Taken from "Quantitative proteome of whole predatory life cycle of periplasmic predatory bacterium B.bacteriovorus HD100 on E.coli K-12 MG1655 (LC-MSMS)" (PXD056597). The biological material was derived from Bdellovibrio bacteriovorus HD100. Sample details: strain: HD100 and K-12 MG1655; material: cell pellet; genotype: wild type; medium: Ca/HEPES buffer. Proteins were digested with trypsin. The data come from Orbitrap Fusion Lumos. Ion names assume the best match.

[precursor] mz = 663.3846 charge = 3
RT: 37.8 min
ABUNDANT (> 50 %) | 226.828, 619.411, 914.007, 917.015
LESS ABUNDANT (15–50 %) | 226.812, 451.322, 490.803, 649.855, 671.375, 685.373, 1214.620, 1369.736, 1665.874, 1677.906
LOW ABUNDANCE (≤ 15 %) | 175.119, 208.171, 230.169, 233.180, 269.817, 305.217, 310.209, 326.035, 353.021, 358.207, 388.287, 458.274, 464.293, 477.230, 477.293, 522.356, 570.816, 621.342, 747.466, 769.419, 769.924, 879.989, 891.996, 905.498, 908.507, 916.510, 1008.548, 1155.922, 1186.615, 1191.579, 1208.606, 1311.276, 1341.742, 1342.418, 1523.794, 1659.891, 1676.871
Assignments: 305.217 is cleaved tag, 310.209 is y_3^2, 451.322 is y_1, 490.803 is b_3^2, 522.356 is y_2, 570.816 is b_4^2, 619.411 is y_3, 621.342 is b_5^2, 649.855 is b_6^2, 685.373 is b_7^2, 747.466 is y_5, 769.419 is b_9^2, 769.924 is b_9^2 M+1, 1008.548 is y_7, 1341.742 is a_7, 1369.736 is b_7
Possible sequences: {"[TMTpro]-NK[TMTpro]EC[Carbamidomethyl]TGAPAK[TMTpro]": "high, 99%"}
Chemical formula: C67[13C]21H149N17[15N]6O25S
Monoisotopic mass: 1987.1342 Da
Protein: L,D-TPase catalytic domain-containing protein (Bd3176, Q6MII1)
Taxon: Bdellovibrio bacteriovorus
Precursor neutral mass: 1987.132 Da
Order not fixed by the main ion series: N1-E3